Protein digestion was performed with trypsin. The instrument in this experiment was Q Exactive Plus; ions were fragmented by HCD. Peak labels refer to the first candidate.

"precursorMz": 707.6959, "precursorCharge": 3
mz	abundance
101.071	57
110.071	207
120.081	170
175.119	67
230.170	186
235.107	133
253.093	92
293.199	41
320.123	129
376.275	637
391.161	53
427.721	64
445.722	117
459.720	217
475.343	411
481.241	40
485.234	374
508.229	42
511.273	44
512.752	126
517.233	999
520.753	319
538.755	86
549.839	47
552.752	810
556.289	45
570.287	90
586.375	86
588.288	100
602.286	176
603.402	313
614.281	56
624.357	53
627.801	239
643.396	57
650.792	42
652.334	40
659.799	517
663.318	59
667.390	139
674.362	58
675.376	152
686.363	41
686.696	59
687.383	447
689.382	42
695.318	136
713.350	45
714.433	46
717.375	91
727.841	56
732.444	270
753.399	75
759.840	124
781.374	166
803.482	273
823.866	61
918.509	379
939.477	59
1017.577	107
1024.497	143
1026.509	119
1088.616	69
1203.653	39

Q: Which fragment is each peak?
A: [(101.071, "Q immonium"), (110.071, "H immonium"), (120.081, "F immonium"), (230.170, "tag ion"), (253.093, "internal HD"), (376.275, "y1+"), (459.720, "b5++"), (475.343, "y2+"), (508.229, "b6-H2O++"), (517.233, "b6++"), (552.752, "b7++"), (586.375, "y3-NH3+"), (602.286, "b8++"), (603.402, "y3+"), (650.792, "b9-H2O++"), (652.334, "b3+"), (659.799, "b9++"), (686.363, "prec-CH4SO+++"), (686.696, "prec-CH4SO+++ M+1"), (695.318, "b10++"), (714.433, "y4-H2O+"), (717.375, "b4-CH4SO+"), (732.444, "y4+"), (759.840, "b11++"), (781.374, "b4+"), (803.482, "y5+"), (823.866, "b12++"), (918.509, "y6+"), (1017.577, "y7+"), (1088.616, "y8+")]

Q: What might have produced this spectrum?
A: {"(tmt)-QM(ox)FEHDAVDAEQVK(tmt)": "probable"}